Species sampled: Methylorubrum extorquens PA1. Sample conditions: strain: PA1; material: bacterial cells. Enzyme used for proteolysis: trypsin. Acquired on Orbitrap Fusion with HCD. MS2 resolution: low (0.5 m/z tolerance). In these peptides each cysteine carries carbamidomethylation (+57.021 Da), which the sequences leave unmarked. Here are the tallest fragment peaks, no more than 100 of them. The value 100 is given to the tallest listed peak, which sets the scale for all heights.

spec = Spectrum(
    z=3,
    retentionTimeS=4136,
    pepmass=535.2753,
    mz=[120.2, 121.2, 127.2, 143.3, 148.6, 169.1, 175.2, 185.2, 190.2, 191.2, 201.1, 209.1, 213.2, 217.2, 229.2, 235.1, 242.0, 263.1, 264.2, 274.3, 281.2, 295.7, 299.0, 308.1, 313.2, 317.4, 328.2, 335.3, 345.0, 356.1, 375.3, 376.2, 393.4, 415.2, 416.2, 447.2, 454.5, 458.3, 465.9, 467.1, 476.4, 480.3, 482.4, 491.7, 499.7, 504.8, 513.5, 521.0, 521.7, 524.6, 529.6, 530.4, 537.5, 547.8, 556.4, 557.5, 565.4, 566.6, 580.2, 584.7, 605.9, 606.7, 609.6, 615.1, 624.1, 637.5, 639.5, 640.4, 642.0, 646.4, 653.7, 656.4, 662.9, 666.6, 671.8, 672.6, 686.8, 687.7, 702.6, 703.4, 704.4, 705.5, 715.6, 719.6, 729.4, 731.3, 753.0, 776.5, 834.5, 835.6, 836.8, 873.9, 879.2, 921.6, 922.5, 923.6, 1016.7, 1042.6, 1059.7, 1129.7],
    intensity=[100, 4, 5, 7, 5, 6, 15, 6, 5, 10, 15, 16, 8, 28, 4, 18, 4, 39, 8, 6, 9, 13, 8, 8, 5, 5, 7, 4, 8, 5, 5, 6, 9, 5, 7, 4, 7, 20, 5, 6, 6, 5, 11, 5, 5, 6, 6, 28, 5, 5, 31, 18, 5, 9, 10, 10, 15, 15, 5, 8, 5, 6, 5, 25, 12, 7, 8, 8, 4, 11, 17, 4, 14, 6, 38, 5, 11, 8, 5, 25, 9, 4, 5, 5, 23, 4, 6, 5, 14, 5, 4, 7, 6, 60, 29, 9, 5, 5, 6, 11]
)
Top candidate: FDIVAHSMGGMLAVR (0.99)
Modifications: none
Formula: C70H114N20O19S2
Theoretical neutral mass: 1602.8011 Da
Mass error: +1.9 ppm
Intensity explained: 45%
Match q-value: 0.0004
Residues the ladder does not order: F1-D2, A5-H6, G10-M11, L12-A13
What each peak is: immonium F = 120.2 | y1 = 175.2 | a2 = 235.1 | b2 = 263.1 | y2 = 274.3 | y3-NH3 = 328.2 | b3 = 376.2 | y4 = 458.3 | y10-H2O++ = 521.0 | y11-H2O++ = 556.4 | y11++ = 565.4 | y12++ = 615.1 | y6 = 646.4 | y13++ = 671.8 | y7 = 703.4 | y7 isotope = 704.4 | b14++ = 715.6 | y8 = 834.5 | y8 isotope = 835.6 | y9 = 921.6 | y9 isotope = 922.5 | y11 = 1129.7